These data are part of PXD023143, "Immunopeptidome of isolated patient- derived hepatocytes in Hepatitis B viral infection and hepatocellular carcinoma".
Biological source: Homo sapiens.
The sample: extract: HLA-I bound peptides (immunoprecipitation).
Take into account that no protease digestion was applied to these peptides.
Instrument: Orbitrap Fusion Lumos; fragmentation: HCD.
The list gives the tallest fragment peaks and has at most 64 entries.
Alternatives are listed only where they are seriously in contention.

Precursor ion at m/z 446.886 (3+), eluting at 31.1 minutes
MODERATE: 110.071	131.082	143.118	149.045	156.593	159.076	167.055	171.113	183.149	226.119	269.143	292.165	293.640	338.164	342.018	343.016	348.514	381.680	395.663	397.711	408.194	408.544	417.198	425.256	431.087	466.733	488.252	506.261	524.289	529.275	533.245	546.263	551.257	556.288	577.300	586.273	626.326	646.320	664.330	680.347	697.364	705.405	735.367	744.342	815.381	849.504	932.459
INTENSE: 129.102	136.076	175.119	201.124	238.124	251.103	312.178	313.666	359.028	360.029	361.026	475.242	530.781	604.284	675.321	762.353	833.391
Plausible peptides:
1. DYKVASAEYHR (99%)
Theoretical neutral mass: 1337.6364 Da
Intensity explained: 62%
Backbone bonds with an ion: 10 of 10
Stretches of unproven order: none
Peak identities: 475.242 y3; 251.103 a2; 833.391 y7; 604.284 y4; 762.353 y6; 136.076 immonium Y; 312.178 y2; 175.119 y1; 675.321 y5; 530.781 y9++; 238.124 y3++; 417.198 y7++; 932.459 y8; 381.680 y6++; 293.640 y4-H2O++; 159.076 internal-AS; 506.261 b4; 577.300 b5; 143.118 internal-VA-CO; 466.733 y8++; 586.273 y4-H2O; 664.330 b6; 408.544 y10+++; 171.113 internal-VA; 110.071 immonium H; 338.164 y5++; 735.367 b7; 646.320 b6-H2O; 744.342 y6-H2O; 156.593 y2++; 488.252 b4-H2O; 131.082 internal-AS-CO; 815.381 y7-H2O; 292.165 internal-YK; 408.194 y7-H2O++